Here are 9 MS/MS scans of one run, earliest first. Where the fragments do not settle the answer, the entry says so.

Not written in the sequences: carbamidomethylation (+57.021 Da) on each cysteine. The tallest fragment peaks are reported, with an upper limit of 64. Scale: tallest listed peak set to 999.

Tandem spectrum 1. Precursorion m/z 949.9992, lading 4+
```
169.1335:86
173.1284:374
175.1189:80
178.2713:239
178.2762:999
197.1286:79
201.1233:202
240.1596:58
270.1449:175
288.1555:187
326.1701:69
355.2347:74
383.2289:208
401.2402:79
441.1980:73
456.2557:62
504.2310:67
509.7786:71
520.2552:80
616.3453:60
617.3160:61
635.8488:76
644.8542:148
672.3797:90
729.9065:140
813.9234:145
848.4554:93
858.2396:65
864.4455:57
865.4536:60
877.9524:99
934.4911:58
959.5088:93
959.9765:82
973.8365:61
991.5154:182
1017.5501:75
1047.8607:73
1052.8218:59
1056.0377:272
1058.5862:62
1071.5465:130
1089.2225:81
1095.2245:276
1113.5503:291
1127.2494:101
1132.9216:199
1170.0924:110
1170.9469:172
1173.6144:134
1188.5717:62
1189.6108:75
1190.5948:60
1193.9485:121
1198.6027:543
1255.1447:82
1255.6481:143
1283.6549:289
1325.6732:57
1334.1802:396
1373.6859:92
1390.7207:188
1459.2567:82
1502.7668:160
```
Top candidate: SLSLIAAHSHITGLGLDENLQPRPTSEGMVGQLQAR, probability 0.99
Modified residues: none; Theoretical neutral mass: 3795.9690 Da; From protein: RuvB-like protein 2 (RVB2, Q12464)
Peak labels: a2 173.13, y1 175.12, b2 201.12, b3-H2O 270.14, b3 288.16, b4-H2O 383.23, b4 401.24, b12 2+ 616.35, b13-H2O 2+ 635.85, b13 2+ 644.85, y6 672.38, b15 2+ 729.91, y15 2+ 813.92, y16 2+ 877.95, y17 2+ 934.49, y9 959.51, y18 2+ 991.52, b10 1017.55, y29 3+ 1047.86, y19 2+ 1056.04, y30 3+ 1071.55, y31 3+ 1095.22, y20 2+ 1113.55, y32 3+ 1132.92, y21 2+ 1170.09, y22 2+ 1198.60, y23 2+ 1255.14, y23 2+ isotope 1255.65, y24 2+ 1283.65, y25-NH3 2+ 1325.67, y25 2+ 1334.18, y13 1373.69, y26 2+ 1390.72, y27 2+ 1459.26, y28 2+ 1502.77

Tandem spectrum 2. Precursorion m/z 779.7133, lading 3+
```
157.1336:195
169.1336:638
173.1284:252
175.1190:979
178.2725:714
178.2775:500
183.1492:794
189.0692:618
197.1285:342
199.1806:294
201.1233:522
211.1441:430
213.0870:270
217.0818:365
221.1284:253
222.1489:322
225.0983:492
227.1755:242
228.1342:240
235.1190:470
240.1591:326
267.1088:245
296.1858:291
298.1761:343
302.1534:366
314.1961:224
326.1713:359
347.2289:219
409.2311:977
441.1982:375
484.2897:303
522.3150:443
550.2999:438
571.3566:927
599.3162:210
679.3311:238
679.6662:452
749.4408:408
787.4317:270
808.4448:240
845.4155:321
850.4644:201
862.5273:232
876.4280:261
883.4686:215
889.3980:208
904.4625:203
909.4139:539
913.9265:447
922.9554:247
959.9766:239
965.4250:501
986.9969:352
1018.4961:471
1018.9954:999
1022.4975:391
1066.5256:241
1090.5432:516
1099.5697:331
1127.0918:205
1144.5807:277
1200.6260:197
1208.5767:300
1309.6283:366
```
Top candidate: MGIPLSTAQETWLYM[+15.9949]DHSIK, probability 0.90
Modified residues: oxidation on M15; Theoretical neutral mass: 2336.1181 Da; From protein: Cell division control protein 45 (CDC45, Q08032)
Peak labels: b2 189.07, b3 302.15, y3 347.23, y4 484.29, b6 599.32, y17 3+ 679.33, y17 3+ isotope 679.67, y7-CH4SO 845.42, y7 909.41, y17 2+ 1018.50, y17 2+ isotope 1019.00, y8 1022.50, y18-NH3 2+ 1066.53, y9-CH4SO 1144.58, y9 1208.58, y10 1309.63

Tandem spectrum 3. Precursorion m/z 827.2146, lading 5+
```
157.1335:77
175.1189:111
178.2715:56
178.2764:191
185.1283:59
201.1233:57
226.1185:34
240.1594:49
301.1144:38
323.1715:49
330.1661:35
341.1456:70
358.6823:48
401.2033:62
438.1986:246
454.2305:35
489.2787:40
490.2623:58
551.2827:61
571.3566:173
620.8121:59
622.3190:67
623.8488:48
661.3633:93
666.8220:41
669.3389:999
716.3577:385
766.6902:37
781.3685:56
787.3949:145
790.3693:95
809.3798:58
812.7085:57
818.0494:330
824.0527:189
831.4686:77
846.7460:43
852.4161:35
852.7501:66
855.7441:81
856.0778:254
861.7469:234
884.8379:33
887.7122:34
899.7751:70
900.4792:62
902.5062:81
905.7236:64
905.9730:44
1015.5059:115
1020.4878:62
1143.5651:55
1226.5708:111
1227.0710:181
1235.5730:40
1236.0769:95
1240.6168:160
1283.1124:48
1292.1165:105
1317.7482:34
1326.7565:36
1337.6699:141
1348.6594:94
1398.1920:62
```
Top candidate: NGELVMHVVSEHVENAGVHSGDATLIVPPQDLAPETVDR, probability 0.90
Modified residues: none; Theoretical neutral mass: 4131.0331 Da; From protein: Multifunctional protein URA2 (URA2, P07259)
Peak labels: int LA-CO 157.13, y1 175.12, int LA 185.13, int TV 201.12, int PQ 226.12, b3 301.11, int PPQ 323.17, int ETV 330.17, int PQD 341.15, y6 2+ 358.68, int DATL 401.20, int PPQD 438.20, int PQDL 454.23, y4 490.26, int PPQDL 551.28, y11 2+ 620.81, int PPQDLA 622.32, b12 2+ 666.82, y12 2+ 669.34, y6 716.36, b22 3+ 766.69, b7 781.37, y7 787.39, b23 3+ 790.37, b24 3+ 824.05, b25 3+ 861.75, y8 900.48, y9 1015.51, y10 1143.57, b24-H2O 2+ 1226.57, b24-NH3 2+ 1227.07, b24 2+ 1235.57, b24 2+ isotope 1236.08, y11 1240.62, b25-H2O 2+ 1283.11, b25 2+ 1292.12, y12 1337.67, b26 2+ 1348.66, b27 2+ 1398.19

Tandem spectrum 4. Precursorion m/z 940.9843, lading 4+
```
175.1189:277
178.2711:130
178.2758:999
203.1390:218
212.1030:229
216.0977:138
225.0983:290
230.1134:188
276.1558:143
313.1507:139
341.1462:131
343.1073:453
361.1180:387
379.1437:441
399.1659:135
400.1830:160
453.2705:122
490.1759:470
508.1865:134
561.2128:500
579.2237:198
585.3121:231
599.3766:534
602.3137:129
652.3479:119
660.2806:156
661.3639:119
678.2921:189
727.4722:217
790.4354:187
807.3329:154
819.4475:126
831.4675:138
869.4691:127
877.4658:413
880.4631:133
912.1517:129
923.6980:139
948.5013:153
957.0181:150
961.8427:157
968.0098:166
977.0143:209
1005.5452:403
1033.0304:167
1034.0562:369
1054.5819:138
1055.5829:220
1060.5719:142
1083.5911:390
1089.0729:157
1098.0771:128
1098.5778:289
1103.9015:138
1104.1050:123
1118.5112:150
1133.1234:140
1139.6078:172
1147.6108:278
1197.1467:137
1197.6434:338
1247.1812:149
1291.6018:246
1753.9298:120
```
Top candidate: not identified

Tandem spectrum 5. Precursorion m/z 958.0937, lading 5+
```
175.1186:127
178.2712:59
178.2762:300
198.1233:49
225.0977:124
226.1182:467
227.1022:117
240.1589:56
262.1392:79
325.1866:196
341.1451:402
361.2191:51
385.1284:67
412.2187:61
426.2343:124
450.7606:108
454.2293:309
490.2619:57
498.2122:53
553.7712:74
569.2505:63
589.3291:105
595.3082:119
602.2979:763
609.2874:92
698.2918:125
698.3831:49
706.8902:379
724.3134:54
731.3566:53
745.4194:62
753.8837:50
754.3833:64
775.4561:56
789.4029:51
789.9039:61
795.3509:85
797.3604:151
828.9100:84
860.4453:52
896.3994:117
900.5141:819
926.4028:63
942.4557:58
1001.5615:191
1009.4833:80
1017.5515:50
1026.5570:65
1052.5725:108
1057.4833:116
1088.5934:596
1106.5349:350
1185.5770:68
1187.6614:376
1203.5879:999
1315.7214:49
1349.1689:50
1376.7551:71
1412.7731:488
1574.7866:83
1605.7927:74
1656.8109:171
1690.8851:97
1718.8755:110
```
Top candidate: not identified

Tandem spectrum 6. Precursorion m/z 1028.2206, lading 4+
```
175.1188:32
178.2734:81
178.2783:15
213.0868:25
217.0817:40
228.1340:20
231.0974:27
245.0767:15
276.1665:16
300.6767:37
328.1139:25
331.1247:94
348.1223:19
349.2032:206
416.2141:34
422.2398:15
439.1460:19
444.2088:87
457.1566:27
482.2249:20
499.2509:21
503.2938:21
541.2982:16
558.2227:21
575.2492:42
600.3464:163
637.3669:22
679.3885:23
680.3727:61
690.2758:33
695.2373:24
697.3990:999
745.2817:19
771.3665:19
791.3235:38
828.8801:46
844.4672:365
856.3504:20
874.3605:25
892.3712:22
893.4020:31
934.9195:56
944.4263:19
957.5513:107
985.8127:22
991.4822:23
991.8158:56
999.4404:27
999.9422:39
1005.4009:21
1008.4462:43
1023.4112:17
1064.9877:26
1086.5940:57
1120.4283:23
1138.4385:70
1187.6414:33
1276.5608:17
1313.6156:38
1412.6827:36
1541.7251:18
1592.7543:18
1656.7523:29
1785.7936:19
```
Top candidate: SENLMDTTMDPPSSM[+15.9949]NDALREVVEDETELFPPNLTR, probability 0.98
Modified residues: oxidation on M15; Theoretical neutral mass: 4108.8551 Da; From protein: DNA replication licensing factor MCM7 (MCM7, P38132)
Peak labels: y1 175.12, int DP 213.09, b2 217.08, int NL 228.13, int ET 231.10, int ED 245.08, y2 276.17, y5 2+ 300.68, b3 331.12, int MDT 348.12, y6 2+ 349.20, a4 416.21, int PPNL 422.24, b4 444.21, y4 503.29, b5-NH3 558.22, b5 575.25, y5 600.35, y6-H2O 679.39, y6-NH3 680.37, b6 690.28, y6 697.40, b7 791.32, y7 844.47, b8-H2O 874.36, b8 892.37, y8 957.55, y26 3+ 991.48, y26 3+ isotope 991.82, b9-H2O 1005.40, b9 1023.41, y9 1086.59, b10-H2O 1120.43, b10 1138.44, y10 1187.64

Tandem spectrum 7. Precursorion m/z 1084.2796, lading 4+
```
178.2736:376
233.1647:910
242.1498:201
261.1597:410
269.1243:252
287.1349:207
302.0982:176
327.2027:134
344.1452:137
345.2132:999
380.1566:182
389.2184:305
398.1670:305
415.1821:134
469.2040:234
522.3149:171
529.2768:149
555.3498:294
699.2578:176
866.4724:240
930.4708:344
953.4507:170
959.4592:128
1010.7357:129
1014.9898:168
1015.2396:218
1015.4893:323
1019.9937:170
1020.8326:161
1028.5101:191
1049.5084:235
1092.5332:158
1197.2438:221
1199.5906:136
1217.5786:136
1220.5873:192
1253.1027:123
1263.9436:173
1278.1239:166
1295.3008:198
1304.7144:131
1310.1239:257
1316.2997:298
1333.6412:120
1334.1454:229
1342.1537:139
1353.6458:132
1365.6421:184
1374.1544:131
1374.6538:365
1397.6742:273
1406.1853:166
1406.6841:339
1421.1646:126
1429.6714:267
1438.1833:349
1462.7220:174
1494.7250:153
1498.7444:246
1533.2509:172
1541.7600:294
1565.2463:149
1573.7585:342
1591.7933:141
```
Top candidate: FLQGTQADDLVSAIQQNANHFTELFCRAIDNNM[+15.9949]PLPTK, probability 0.90
Modified residues: oxidation on M33; Theoretical neutral mass: 4333.0896 Da; From protein: DNA replication licensing factor MCM7 (MCM7, P38132)
Peak labels: a2 233.16, int LQ 242.15, b2 261.16, int QGT-H2O 269.12, int QGT 287.13, int ADD 302.10, y3-H2O 327.20, int DDL 344.15, y3 345.21, b3 389.22, int ADDL 415.18, b5-H2O 529.28, y5 555.35, y8-CH4SO 866.47, y8 930.47, y16-NH3 2+ 959.46, y27 3+ 1049.51, y20 2+ 1217.58, y32 3+ 1220.59, y21 2+ 1253.10, y22-CH4SO 2+ 1278.12, y22 2+ 1310.12, y23-CH4SO 2+ 1342.15, y23-NH3 2+ 1365.64, y23 2+ 1374.15, y23 2+ isotope 1374.65, y24-CH4SO 2+ 1406.19, y24-CH4SO 2+ isotope 1406.68, y24-NH3 2+ 1429.67, y24 2+ 1438.18, y25-CH4SO 2+ 1462.72, y25 2+ 1494.73, y27-CH4SO 2+ 1541.76, y27-NH3 2+ 1565.25, y27 2+ 1573.76

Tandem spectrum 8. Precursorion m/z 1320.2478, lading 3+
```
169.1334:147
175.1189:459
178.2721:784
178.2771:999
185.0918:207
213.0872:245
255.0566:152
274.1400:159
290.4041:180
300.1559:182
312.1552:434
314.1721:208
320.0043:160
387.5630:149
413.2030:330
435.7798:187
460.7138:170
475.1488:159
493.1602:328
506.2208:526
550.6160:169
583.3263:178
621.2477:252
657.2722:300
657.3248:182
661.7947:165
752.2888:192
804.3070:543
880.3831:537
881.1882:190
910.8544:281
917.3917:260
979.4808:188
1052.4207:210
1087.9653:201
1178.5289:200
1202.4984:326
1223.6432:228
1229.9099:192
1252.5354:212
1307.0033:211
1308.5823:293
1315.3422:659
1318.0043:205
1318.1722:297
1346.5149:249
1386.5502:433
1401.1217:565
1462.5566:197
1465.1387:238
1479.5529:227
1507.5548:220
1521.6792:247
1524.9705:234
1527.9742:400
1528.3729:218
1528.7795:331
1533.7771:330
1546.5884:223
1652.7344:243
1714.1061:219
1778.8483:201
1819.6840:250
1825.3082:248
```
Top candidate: DPVTDEM[+15.9949]ILEGGALVLADNGICCIDEFDKMDESDR, probability 0.90
Modified residues: oxidation on M7; Theoretical neutral mass: 3957.7264 Da; From protein: DNA replication licensing factor MCM7 (MCM7, P38132)
Peak labels: y1 175.12, a2 185.09, b2 213.09, int LEG 300.16, b3 312.16, b4 413.20, int TDEM[+15.9949] 493.16, y4 506.22, y5 621.25, b6 657.27, y6 752.29, b7 804.31, y7 880.38, b8 917.39, y17 2+ 1052.42, y11 1386.55, y26 2+ 1465.14, y27 2+ 1521.68, y14 1819.68

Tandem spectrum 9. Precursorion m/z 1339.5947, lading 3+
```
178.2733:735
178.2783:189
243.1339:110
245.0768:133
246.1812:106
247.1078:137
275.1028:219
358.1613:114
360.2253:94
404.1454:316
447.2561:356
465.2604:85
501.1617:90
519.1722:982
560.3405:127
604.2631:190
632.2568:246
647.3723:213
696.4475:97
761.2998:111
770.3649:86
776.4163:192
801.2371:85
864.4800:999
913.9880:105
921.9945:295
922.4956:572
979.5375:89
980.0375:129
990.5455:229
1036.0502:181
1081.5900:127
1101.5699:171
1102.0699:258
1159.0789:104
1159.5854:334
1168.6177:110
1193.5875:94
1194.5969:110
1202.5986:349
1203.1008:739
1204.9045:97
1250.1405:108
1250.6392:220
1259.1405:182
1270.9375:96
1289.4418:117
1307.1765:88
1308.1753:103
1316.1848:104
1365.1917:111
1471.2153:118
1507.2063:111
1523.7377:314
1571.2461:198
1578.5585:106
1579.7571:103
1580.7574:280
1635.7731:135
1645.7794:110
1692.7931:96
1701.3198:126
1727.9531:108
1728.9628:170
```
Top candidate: [-17.0265]-QYEDLENS[+79.9663]DDDLLSDMDIDPLREELTLESLSNVK, probability 0.95
Modified residues: cyclisation to pyroglutamate on the N-terminus and phosphorylation on S8; Theoretical neutral mass: 4015.7657 Da; From protein: DNA replication licensing factor MCM2 (MCM2, P29469)
Peak labels: int LE 243.13, int ED 245.08, y2 246.18, a2 247.11, b2 275.10, int EDL 358.16, y3 360.23, b3 404.15, y4 447.26, b4-H2O 501.16, b4 519.17, y5 560.34, a5 604.26, b5 632.26, y6 647.37, b6 761.30, y7 776.42, y15 2+ 864.48, y16 2+ 921.99, y16 2+ isotope 922.50, y9 990.55, y18 2+ 1036.05, y19 2+ 1101.57, y19 2+ isotope 1102.07, y20 2+ 1159.08, y21-H2O 2+ 1193.59, y21 2+ 1202.60, y21 2+ isotope 1203.10, y22-H2O 2+ 1250.14, y22-NH3 2+ 1250.64, y22 2+ 1259.14, b11-H3PO4 1289.44, y23-NH3 2+ 1307.18, y28-H3PO4 2+ 1579.76, y15 1727.95, y15 isotope 1728.96

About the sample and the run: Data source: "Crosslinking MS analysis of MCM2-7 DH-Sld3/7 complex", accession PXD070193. Sample source (organism): Saccharomyces cerevisiae. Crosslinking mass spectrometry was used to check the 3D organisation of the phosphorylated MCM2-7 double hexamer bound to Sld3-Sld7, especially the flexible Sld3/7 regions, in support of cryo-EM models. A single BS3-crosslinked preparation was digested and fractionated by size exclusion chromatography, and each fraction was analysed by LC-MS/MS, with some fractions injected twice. Protease: trypsin. Which instrument? Orbitrap Fusion Lumos.